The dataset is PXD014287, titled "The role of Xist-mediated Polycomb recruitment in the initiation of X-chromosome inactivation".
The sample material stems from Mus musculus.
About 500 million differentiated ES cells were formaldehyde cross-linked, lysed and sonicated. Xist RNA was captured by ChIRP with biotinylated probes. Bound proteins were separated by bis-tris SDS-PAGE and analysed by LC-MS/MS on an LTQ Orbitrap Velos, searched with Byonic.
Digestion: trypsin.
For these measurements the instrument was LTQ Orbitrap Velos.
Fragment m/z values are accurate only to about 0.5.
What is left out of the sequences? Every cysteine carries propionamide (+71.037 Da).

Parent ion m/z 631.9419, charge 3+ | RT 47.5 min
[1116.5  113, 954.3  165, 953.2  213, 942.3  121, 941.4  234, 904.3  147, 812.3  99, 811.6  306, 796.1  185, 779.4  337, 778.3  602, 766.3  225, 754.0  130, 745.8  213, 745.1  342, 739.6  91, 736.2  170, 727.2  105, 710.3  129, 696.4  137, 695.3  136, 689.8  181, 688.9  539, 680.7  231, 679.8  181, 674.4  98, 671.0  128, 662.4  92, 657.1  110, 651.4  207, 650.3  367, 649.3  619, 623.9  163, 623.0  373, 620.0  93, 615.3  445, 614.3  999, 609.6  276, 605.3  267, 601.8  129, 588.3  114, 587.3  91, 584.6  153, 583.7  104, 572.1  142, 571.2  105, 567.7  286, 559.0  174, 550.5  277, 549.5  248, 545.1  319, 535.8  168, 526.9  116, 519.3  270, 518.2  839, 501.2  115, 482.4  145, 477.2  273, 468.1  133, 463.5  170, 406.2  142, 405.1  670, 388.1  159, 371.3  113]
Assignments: 405.1 y3 +TER | 518.2 y4 +L | 649.3 y5 +M | 778.3 y6 +E | 941.4 y7 +Y | 545.1 y8^2+ +F | 754.0 y11^2+ +M[Oxidation]RD | 811.6 y12^2+ +D | 904.3 y14^2+ +GQ | 388.1 b4 | 953.2 b8 | 477.2 b8^2+ | 623.0 b10^2+ +YE | 688.9 b11^2+ +M | 745.1 b12^2+ +L | 501.2 y4-NH3 | 614.3 b10-H2O^2+ | 406.2 y3 isotope | 519.3 y4 isotope | 779.4 y6 isotope | 942.3 y7 isotope | 954.3 b8 isotope
Proposed peptide: SGQDM[Oxidation]RDFYEMLTER - 99%
PTMs: oxidation on M5
Molecular formula: C78H120N22O29S2
Bonds covered: 9 of 14
Source protein: Msx2-interacting protein (Spen, Q62504)
Taxon: Mus musculus
Measured neutral mass: 1892.804 Da